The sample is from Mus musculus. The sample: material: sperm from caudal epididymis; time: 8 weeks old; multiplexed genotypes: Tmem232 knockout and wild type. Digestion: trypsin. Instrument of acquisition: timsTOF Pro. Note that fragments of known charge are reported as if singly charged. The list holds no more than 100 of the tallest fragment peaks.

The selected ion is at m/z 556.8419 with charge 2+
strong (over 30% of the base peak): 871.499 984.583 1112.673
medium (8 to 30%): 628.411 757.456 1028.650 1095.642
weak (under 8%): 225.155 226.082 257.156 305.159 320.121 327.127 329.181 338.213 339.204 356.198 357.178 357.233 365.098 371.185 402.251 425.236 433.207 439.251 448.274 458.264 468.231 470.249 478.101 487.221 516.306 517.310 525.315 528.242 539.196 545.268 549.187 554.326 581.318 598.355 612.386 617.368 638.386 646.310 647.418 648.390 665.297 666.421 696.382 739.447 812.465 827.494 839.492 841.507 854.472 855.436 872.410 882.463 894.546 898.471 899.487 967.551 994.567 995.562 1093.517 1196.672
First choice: KLNEILQVR
Assignment confidence: near certain
Other candidates: n/a
Formula: C49H89N15O14 | Theoretical neutral mass: 1111.6713 Da | Explained intensity: 70% | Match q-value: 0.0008 | Protein match: Eukaryotic translation initiation factor 3 subunit C (Eif3c, Q8R1B4) | Location: 330-338 | Taxon: Mus musculus
Annotation: b3-NH3 339.204; int LNE 357.178; b5 598.355; y5 628.411; y6-H2O 739.447; y6 757.456; b7 839.492; y7-NH3 854.472; y7 871.499; y8-NH3 967.551; y8 984.583; parent 1112.673